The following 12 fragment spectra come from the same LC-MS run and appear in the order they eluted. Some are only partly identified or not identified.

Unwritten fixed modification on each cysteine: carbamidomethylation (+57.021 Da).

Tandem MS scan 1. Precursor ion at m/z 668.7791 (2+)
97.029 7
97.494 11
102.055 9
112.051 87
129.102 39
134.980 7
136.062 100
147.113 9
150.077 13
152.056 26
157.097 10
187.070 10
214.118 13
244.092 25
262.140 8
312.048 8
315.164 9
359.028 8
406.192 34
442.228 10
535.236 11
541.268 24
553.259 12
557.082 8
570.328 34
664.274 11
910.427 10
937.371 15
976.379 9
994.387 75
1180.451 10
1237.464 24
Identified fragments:
m/z 102.055: E immonium
m/z 129.102: a2
m/z 147.113: y1
m/z 157.097: b2
m/z 214.118: b3
m/z 244.092: internal GGE
m/z 262.140: y2
m/z 406.192: y4
m/z 535.236: y5
m/z 664.274: y6
m/z 937.371: y9
m/z 976.379: y10-H2O
m/z 994.387: y10
m/z 1180.451: y12
m/z 1237.464: y13
Peptide: VGGEGGSEEEGSDK
ID confidence: 99%

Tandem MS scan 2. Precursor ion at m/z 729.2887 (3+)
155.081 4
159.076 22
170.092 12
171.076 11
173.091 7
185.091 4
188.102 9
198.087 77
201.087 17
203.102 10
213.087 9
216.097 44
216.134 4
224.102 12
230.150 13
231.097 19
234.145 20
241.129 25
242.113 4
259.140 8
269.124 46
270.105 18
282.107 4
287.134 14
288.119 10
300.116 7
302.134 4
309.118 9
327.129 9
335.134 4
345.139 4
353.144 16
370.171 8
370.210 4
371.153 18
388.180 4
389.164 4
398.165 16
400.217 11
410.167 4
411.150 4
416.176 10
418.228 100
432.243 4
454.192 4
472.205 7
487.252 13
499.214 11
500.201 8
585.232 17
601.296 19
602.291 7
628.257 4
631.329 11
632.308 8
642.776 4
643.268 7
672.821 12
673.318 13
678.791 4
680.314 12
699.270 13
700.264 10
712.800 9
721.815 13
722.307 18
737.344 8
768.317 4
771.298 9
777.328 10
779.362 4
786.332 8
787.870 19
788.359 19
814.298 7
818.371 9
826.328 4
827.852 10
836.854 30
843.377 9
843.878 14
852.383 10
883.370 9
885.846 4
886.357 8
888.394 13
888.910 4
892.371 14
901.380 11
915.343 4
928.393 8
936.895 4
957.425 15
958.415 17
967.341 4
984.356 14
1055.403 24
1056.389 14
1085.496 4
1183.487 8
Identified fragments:
m/z 155.081: internal AT-H2O
m/z 159.076: internal SA
m/z 173.091: internal AT
m/z 185.091: internal PS
m/z 188.102: a3
m/z 198.087: b3-H2O
m/z 201.087: internal AE
m/z 203.102: internal ET-CO
m/z 213.087: internal ET-H2O
m/z 216.097: b3
m/z 216.134: y2-H2O
m/z 230.150: internal TK
m/z 231.097: internal ET
m/z 234.145: y2
m/z 259.140: a4
m/z 269.124: b4-H2O
m/z 287.134: b4
m/z 288.119: internal SAE
m/z 302.134: internal AET
m/z 345.139: internal GSAE
m/z 388.180: a5
m/z 389.164: internal SAET
m/z 398.165: b5-H2O
m/z 400.217: y4-H2O
m/z 416.176: b5
m/z 418.228: y4
m/z 487.252: y5-H3PO4
m/z 499.214: b6-H2O
m/z 585.232: y5
m/z 601.296: y6-H3PO4
m/z 628.257: b7-H2O
m/z 642.776: y12-H3PO4^2
m/z 699.270: y6
m/z 721.815: y14-H3PO4^2
m/z 786.332: b9-H2O
m/z 814.298: y7
m/z 836.854: y16-H3PO4^2
m/z 885.846: y16^2
m/z 901.380: y17-H3PO4^2
m/z 915.343: y8
m/z 936.895: y18-H3PO4^2
m/z 984.356: y9-H3PO4
m/z 1055.403: y10-H3PO4
m/z 1183.487: y11-H3PO4
Peptide: AGSAETESATKAS[Phospho]TDNS[Phospho]PSSK
ID confidence: 95%

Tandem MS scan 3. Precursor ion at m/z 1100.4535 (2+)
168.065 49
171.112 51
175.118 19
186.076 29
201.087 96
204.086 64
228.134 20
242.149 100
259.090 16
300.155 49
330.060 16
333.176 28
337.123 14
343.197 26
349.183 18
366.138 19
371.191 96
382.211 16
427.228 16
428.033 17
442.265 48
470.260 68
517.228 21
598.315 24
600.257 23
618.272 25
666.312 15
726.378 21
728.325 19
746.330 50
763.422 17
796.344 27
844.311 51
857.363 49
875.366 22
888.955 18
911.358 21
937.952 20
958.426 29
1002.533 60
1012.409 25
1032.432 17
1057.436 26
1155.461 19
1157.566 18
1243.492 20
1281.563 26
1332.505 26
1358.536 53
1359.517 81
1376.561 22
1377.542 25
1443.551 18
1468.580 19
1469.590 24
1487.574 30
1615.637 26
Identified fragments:
m/z 171.112: b2
m/z 242.149: b3
m/z 300.155: internal AEV
m/z 333.176: y3
m/z 343.197: a4
m/z 371.191: b4
m/z 442.265: a5
m/z 470.260: b5
m/z 517.228: y5-H3PO4
m/z 598.315: b6
m/z 618.272: y6-H3PO4
m/z 726.378: b7
m/z 746.330: y8-H3PO4
m/z 844.311: y8
m/z 875.366: y9-H3PO4
Peptide: GLAEVQQDGEAEEGATS[Phospho]DGEK
ID confidence: 90%
Next best: GLAEVQQDGEAEEGAT[Phospho]SDGEK - 10%
Positional isomers that this scan does not fully resolve.

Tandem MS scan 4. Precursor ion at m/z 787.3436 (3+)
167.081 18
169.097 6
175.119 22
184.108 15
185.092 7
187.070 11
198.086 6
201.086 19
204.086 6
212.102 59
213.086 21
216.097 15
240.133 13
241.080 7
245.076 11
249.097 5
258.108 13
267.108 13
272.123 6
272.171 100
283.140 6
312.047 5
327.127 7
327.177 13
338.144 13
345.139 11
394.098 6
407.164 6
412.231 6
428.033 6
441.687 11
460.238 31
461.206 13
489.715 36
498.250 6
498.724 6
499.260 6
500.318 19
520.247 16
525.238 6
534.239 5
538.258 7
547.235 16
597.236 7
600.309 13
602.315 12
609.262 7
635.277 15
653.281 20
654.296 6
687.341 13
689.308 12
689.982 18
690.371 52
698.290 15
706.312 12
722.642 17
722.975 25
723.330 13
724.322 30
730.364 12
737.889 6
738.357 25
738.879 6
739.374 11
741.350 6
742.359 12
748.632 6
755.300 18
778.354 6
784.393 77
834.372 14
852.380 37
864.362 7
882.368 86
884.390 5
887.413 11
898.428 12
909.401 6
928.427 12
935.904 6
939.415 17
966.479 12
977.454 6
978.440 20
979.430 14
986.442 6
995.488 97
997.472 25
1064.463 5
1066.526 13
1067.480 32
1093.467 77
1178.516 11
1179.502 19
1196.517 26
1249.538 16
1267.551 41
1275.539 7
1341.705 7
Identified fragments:
m/z 167.081: internal PS-H2O
m/z 169.097: internal AP
m/z 175.119: y1
m/z 184.108: internal PN-CO
m/z 185.092: internal PS
m/z 187.070: internal DA
m/z 198.086: internal QS-H2O
m/z 201.086: internal AE
m/z 204.086: b4-H2O^2
m/z 212.102: internal PN
m/z 216.097: internal QS
m/z 249.097: b2-H2O
m/z 258.108: internal GAE
m/z 267.108: b2
m/z 272.123: internal AEA
m/z 272.171: y2
m/z 283.140: internal APN
m/z 338.144: b3
m/z 345.139: internal SGAE
m/z 407.164: b4-H2O
m/z 412.231: y4-H3PO4
m/z 441.687: y8^2
m/z 461.206: b9-H2O^2
m/z 489.715: b10-H2O^2
m/z 498.250: y10-H3PO4^2
m/z 498.724: b10^2
m/z 499.260: y5-H3PO4
m/z 520.247: b5-H2O
m/z 525.238: b11-H2O^2
m/z 534.239: b11^2
m/z 538.258: b5
m/z 547.235: y10^2
m/z 597.236: y5
m/z 600.309: y6-H3PO4
m/z 635.277: b6-H2O
m/z 653.281: b6
m/z 687.341: y7-H3PO4
m/z 698.290: y6
m/z 706.312: b7-H2O
m/z 724.322: b7
m/z 784.393: y8-H3PO4
m/z 834.372: b8-H2O
m/z 852.380: b8
m/z 864.362: y8-H2O
m/z 882.368: y8
m/z 898.428: y9-H3PO4
m/z 939.415: b9
m/z 995.488: y10-H3PO4
m/z 1066.526: y11-H3PO4
m/z 1067.480: b11
m/z 1093.467: y10
m/z 1178.516: b12-H2O
m/z 1196.517: b12
m/z 1249.538: b13-H2O
m/z 1267.551: b13
m/z 1275.539: y12-H2O
Peptide: EHASIDAQSGAEAPNPSTSAS[Phospho]PR
ID confidence: 98%

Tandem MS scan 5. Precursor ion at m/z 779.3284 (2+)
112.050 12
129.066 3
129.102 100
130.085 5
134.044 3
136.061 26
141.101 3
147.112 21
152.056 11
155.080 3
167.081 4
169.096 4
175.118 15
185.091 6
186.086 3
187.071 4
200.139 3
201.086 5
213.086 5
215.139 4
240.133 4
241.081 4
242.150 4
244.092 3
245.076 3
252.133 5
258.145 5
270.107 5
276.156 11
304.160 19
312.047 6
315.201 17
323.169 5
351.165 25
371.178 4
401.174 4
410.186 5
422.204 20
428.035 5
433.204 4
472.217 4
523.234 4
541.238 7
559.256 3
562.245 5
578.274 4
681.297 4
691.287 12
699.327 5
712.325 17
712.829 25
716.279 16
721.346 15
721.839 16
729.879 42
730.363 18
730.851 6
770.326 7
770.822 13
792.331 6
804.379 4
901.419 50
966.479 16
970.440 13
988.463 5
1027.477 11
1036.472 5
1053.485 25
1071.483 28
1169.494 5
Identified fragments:
m/z 175.118: y1
m/z 304.160: y2
m/z 371.178: b3-H2O
m/z 433.204: y3
m/z 472.217: b4-H2O
m/z 559.256: b5-H3PO4
m/z 562.245: y4
m/z 691.287: y5
m/z 770.326: p-H2O^2
m/z 770.822: p-NH3^2
m/z 804.379: y6
m/z 901.419: y7
m/z 970.440: y8-H3PO4
m/z 1027.477: b9-H3PO4
m/z 1071.483: y9-H3PO4
Peptide: EMKTS[Phospho]PLEEEER
ID confidence: 70%
Next best: EMKT[Phospho]SPLEEEER - 25%
Positional isomers that this scan does not fully resolve.

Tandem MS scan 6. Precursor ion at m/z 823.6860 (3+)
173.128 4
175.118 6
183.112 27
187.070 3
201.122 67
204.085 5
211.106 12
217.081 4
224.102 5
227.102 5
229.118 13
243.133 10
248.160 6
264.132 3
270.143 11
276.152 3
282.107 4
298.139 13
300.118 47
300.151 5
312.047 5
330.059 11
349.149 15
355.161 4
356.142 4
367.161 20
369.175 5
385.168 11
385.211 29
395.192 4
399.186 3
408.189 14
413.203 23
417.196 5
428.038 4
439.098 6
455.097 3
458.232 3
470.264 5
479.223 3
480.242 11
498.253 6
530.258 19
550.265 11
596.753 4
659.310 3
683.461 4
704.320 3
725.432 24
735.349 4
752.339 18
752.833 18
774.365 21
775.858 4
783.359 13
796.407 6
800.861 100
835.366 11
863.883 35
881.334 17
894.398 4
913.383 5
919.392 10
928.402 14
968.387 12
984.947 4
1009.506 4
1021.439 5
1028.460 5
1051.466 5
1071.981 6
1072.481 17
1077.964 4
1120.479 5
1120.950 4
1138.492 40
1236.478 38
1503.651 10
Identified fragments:
m/z 187.070: internal EG
m/z 201.122: a2
m/z 211.106: b2-H2O
m/z 229.118: b2
m/z 243.133: internal LE
m/z 248.160: y2
m/z 298.139: b3-H2O
m/z 385.168: b4-H2O
m/z 408.189: y3
m/z 417.196: internal SSLE
m/z 479.223: y4
m/z 498.253: b5-H2O
m/z 550.265: y5
m/z 752.339: y13^2
m/z 800.861: y14^2
m/z 835.366: y15-H3PO4^2
m/z 863.883: y16-H3PO4^2
m/z 919.392: y8-NH3
m/z 928.402: y17-H3PO4^2
m/z 968.387: y17-H2O^2
m/z 984.947: y18-H3PO4^2
m/z 1028.460: y19-H3PO4^2
m/z 1071.981: y20-H3PO4^2
m/z 1120.950: y20^2
m/z 1503.651: y13
Peptide: EVSSLEGS[Phospho]PPPCRGQEEAACTK
ID confidence: 99%

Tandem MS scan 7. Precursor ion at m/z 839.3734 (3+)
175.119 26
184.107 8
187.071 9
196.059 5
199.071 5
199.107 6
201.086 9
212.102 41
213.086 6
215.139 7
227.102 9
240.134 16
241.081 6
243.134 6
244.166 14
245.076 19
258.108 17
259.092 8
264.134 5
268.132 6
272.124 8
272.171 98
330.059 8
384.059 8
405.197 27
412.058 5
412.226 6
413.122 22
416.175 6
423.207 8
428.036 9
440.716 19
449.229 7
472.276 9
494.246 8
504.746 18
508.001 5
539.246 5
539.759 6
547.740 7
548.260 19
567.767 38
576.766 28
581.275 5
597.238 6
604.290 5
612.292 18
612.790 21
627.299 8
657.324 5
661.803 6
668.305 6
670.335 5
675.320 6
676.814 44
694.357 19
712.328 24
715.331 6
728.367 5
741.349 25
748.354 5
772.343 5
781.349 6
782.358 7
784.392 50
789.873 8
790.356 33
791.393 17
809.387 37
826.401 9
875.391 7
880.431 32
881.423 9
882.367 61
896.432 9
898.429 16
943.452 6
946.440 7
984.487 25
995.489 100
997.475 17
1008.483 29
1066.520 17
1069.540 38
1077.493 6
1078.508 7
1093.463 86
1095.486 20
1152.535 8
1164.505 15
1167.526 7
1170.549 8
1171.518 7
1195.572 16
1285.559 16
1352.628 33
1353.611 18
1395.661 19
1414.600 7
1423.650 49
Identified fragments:
m/z 175.119: y1
m/z 184.107: internal PN-CO
m/z 187.071: internal DA
m/z 201.086: internal AE
m/z 212.102: internal PN
m/z 258.108: internal GAE
m/z 272.124: internal AEA
m/z 272.171: y2
m/z 405.197: b7^2
m/z 412.226: y4-H3PO4
m/z 423.207: b3
m/z 440.716: b8^2
m/z 494.246: b4
m/z 504.746: b9^2
m/z 548.260: b10^2
m/z 567.767: b11-H2O^2
m/z 576.766: b11^2
m/z 581.275: b5
m/z 597.238: y5
m/z 612.292: b12^2
m/z 612.790: b12^2 iso1
m/z 668.305: b13-NH3^2
m/z 676.814: b13^2
m/z 694.357: b6
m/z 712.328: b14^2
m/z 784.392: y8-H3PO4
m/z 809.387: b7
m/z 880.431: b8
m/z 882.367: y8
m/z 898.429: y9-H3PO4
m/z 995.489: y10-H3PO4
m/z 1008.483: b9
m/z 1066.520: y11-H3PO4
m/z 1077.493: b10-H2O
m/z 1093.463: y10
m/z 1152.535: b11
m/z 1164.505: y11
m/z 1195.572: y12-H3PO4
m/z 1352.628: b13
m/z 1395.661: a14
m/z 1423.650: b14
Peptide: REHASIDAQSGAEAPNPSTSAS[Phospho]PR
ID confidence: 95%

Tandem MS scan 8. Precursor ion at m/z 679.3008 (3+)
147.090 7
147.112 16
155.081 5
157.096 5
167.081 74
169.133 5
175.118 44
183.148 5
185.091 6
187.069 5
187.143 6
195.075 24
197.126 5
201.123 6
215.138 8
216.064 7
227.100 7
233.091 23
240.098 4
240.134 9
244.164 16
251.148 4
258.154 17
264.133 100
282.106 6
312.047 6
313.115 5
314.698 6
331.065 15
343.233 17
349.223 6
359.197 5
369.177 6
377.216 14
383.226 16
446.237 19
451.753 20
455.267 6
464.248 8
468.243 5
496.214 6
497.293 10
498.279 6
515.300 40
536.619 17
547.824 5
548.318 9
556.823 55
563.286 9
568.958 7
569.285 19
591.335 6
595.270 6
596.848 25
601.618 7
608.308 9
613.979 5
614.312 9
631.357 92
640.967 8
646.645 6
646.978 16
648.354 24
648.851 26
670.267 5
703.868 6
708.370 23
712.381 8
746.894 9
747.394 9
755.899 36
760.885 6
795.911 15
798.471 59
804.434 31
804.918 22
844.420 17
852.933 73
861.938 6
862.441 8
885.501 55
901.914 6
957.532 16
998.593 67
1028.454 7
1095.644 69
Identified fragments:
m/z 175.118: y1
m/z 233.091: b2-H3PO4
m/z 258.154: y4^2
m/z 314.698: y5^2
m/z 331.065: b2
m/z 383.226: y6^2
m/z 451.753: y7^2
m/z 497.293: y4-H2O
m/z 498.279: y4-NH3
m/z 515.300: y4
m/z 547.824: y9-H2O^2
m/z 548.318: y9-NH3^2
m/z 556.823: y9^2
m/z 591.335: y10-H3PO4^2
m/z 646.645: p-H3PO4^3
m/z 648.354: y11-H3PO4^2
m/z 648.851: y11-H3PO4^2 iso1
m/z 712.381: y12-H3PO4^2
m/z 755.899: y13-H3PO4^2
m/z 804.434: y14-H3PO4^2
m/z 844.420: y14-H2O^2
Peptide: YS[Phospho]PSQNS[Phospho]PIHHIPSRR
ID confidence: 98%

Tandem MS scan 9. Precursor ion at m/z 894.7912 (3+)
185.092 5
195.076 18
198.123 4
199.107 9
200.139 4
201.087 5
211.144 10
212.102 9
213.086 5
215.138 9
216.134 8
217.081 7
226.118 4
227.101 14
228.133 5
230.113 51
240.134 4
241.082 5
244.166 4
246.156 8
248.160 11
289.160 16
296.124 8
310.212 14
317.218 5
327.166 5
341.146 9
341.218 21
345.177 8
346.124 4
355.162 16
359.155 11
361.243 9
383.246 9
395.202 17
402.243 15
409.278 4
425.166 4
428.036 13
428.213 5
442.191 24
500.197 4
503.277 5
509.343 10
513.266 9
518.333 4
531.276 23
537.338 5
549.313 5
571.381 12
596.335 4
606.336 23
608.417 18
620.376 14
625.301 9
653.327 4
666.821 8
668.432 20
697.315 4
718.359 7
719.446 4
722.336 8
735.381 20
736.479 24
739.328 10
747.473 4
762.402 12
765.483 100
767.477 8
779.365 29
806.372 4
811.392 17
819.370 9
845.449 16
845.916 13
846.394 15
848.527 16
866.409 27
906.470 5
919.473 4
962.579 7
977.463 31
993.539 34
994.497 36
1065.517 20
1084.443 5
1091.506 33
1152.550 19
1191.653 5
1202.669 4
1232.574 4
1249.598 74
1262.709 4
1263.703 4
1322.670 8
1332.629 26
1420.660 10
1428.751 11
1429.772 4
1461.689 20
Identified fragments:
m/z 200.139: b2
m/z 248.160: y2
m/z 310.212: internal PLV
m/z 341.146: internal EQT-H2O
m/z 346.124: internal SEE
m/z 355.162: internal QPE
m/z 359.155: internal EQT
m/z 361.243: y3
m/z 383.246: y7^2
m/z 409.278: internal PLVV
m/z 509.343: b5
m/z 518.333: internal PPPLL
m/z 537.338: internal PLVVQ
m/z 571.381: y5
m/z 596.335: b11^2
m/z 608.417: b6
m/z 668.432: y6
m/z 719.446: b7-NH3
m/z 747.473: y7-H2O
m/z 765.483: y7
m/z 848.527: y8-H3PO4
m/z 1152.550: b21-H2O^2
m/z 1262.709: b12
m/z 1263.703: b12 iso1
m/z 1322.670: y12-H3PO4
m/z 1420.660: y12
Peptide: KAPLVVQPEQTASEEET[Phospho]PPPLLTK
ID confidence: 95%
Next best: KAPLVVQPEQTAS[Phospho]EEETPPPLLTK - 5%
Positional isomers that this scan does not fully resolve.

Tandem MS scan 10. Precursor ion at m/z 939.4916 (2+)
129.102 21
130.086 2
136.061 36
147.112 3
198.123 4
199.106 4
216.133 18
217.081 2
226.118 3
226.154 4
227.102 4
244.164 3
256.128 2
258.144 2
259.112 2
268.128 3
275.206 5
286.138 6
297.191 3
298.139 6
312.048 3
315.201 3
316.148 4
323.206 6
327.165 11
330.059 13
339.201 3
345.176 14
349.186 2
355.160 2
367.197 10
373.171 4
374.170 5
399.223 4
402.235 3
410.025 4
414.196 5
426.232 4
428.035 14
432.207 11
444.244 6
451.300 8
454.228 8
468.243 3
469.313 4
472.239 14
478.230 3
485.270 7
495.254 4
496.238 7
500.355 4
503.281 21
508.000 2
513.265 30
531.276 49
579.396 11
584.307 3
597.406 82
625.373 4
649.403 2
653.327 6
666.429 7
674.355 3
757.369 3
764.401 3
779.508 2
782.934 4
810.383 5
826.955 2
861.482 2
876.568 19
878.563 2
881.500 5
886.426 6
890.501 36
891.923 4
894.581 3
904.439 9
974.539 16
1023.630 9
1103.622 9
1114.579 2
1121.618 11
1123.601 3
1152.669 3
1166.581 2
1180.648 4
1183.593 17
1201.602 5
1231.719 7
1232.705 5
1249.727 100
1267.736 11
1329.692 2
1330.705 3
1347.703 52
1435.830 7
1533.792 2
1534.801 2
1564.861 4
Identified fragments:
m/z 129.102: y1-H2O
m/z 130.086: y1-NH3
m/z 147.112: y1
m/z 226.154: y2-H2O
m/z 244.164: y2
m/z 323.206: internal PKP
m/z 451.300: y4-H2O
m/z 469.313: y4
m/z 597.406: y5
m/z 666.429: y6-H3PO4
m/z 764.401: y6
m/z 779.508: y7-H3PO4
m/z 876.568: y8-H3PO4
m/z 886.426: b8-H2O
m/z 890.501: p-H3PO4^2
m/z 904.439: b8
m/z 974.539: y8
m/z 1114.579: b10
m/z 1183.593: b11-H3PO4
m/z 1534.801: y13
Peptide: ELTSICSIPIS[Phospho]KPKPK
ID confidence: 75%

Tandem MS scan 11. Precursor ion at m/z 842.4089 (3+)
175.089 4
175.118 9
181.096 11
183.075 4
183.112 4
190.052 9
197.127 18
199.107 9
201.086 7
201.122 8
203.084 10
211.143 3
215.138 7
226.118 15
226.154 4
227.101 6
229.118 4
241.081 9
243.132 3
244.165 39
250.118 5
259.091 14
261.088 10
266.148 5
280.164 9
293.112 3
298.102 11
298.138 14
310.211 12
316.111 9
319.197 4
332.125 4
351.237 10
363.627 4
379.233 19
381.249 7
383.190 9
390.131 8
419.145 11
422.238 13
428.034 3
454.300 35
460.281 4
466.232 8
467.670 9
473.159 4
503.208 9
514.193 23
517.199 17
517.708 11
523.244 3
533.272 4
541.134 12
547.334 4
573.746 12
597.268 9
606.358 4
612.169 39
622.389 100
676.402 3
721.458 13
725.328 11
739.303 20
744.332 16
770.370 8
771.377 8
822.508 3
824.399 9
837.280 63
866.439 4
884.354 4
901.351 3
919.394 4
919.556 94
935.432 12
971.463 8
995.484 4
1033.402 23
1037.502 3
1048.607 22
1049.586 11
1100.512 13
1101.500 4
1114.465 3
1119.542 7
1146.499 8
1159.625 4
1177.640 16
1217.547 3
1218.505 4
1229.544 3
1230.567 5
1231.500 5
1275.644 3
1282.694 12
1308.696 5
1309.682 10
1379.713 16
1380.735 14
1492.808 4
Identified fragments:
m/z 175.089: internal AM-CO
m/z 181.096: internal PT-H2O
m/z 183.075: internal EA-H2O
m/z 183.112: internal TV-H2O
m/z 197.127: internal PV
m/z 199.107: internal PT
m/z 201.086: internal EA
m/z 201.122: internal TV
m/z 203.084: internal AM
m/z 211.143: internal PL
m/z 226.118: internal PQ
m/z 226.154: y2-H2O
m/z 227.101: internal PE
m/z 241.081: internal EE-H2O
m/z 244.165: y2
m/z 259.091: internal EE
m/z 261.088: internal ME
m/z 266.148: internal PAP
m/z 298.138: internal PEA
m/z 310.211: internal PVI
m/z 332.125: internal AME
m/z 379.233: internal PAPL
m/z 381.249: internal PVIA
m/z 390.131: internal MEE
m/z 422.238: internal PQPV
m/z 454.300: y4
m/z 460.281: y9^2
m/z 514.193: b5-H3PO4
m/z 541.134: b4
m/z 606.358: internal PQPVIA
m/z 612.169: b5
m/z 622.389: y6
m/z 721.458: y7
m/z 739.303: b7-H3PO4
m/z 822.508: y8
m/z 837.280: b7
m/z 919.556: y9
m/z 935.432: b9-H3PO4
m/z 1033.402: b9
m/z 1048.607: y10
m/z 1119.542: b11-H3PO4
m/z 1159.625: y11-H2O
m/z 1177.640: y11
m/z 1379.713: y13
m/z 1492.808: y14
Peptide: M[Oxidation]S[Phospho]PEAPQPVIAMEEPTVPAPLPK
ID confidence: 99%

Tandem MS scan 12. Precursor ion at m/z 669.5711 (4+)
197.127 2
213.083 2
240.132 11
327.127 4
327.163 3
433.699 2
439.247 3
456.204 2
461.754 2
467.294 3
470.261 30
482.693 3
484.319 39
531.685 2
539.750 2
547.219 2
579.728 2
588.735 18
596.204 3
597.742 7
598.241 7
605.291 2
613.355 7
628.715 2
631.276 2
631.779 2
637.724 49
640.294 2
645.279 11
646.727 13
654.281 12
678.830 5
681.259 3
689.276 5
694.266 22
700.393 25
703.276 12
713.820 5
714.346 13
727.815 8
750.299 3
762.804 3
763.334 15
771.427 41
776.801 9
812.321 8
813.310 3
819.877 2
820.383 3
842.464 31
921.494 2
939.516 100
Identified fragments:
m/z 197.127: internal PV
m/z 240.132: internal PAA
m/z 327.163: internal PAAS
m/z 439.247: b4-H3PO4
m/z 456.204: internal PAASE
m/z 467.294: y4-NH3
m/z 470.261: y9^2
m/z 482.693: b9-H3PO4^2
m/z 484.319: y4
m/z 531.685: b9^2
m/z 547.219: b10-H3PO4^2
m/z 596.204: b10^2
m/z 597.742: b11-H3PO4^2
m/z 598.241: b11-H3PO4^2 iso1
m/z 613.355: y5
m/z 637.724: b11-H2O^2
m/z 646.727: b11^2
m/z 654.281: b12-H3PO4^2
m/z 694.266: b12-H2O^2
m/z 700.393: y6
m/z 703.276: b12^2
m/z 727.815: b13-H3PO4^2
m/z 750.299: b7-H3PO4
m/z 763.334: b14-H3PO4^2
m/z 771.427: y7
m/z 776.801: b13^2
m/z 812.321: b14^2
m/z 819.877: b15-H3PO4^2
m/z 820.383: b15-H3PO4^2 iso1
m/z 842.464: y8
m/z 939.516: y9
Peptide: RRGS[Phospho]SGS[Phospho]VDETLFALPAASEPVIR
ID confidence: 35%
Next best: RRGS[Phospho]S[Phospho]GSVDETLFALPAASEPVIR - 35%; RRGSS[Phospho]GS[Phospho]VDETLFALPAASEPVIR - 30%
Positional isomers that this scan does not fully resolve.

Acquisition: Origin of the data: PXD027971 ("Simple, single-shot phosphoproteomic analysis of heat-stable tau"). The study's record names Macaca mulatta and Rattus norvegicus. Experimental condition: material: dorsolateral prefrontal cortex; time: 15.5 years of age; age group: young; extract: heat-stable fraction, TiO2 phosphopeptide enrichment. Digest: trypsin. The mass spectrometer used for acquisition was Q Exactive.